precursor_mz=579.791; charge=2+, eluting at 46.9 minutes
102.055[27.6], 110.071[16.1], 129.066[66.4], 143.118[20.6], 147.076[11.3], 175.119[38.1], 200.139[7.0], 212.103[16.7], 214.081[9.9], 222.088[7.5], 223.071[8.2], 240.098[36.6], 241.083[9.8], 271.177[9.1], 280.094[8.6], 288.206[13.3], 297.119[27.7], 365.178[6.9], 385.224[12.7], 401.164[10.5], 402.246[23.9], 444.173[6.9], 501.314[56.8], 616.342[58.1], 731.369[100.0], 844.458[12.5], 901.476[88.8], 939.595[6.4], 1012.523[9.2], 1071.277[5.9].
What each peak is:
* 175.119 = y1 +R
* 288.206 = y2 +I
* 402.246 = y3 +N
* 501.314 = y4 +V
* 616.342 = y5 +D
* 731.369 = y6 +D
* 844.458 = y7 +L
* 901.476 = y8 +G
* 271.177 = y2-NH3
* 385.224 = y3-NH3
* 240.098 = b2-H2O
* 241.083 = b2-NH3
* 297.119 = b3-H2O
* 102.055 = a1
* 444.173 = int(DDVN)
Peptide call: EQGLDDVNIR
Chance of being right: 99%
Mods: none
Chemical formula: C47H79N15O19
Theoretical neutral mass: 1157.5677 Da
Matched intensity: 71%
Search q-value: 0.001
Precursor neutral mass: 1157.567 Da
Order taken from the database: E1-Q2

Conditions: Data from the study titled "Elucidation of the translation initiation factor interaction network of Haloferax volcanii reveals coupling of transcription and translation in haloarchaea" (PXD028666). The sample was taken from Haloferax volcanii. Sample details: material: cytoplasmic extract, nickel affinity eluate; extract: His6-tag co-affinity isolation, tryptic digest. Proteins were cut into peptides with trypsin. Which instrument and fragmentation? LTQ Orbitrap Velos and HCD.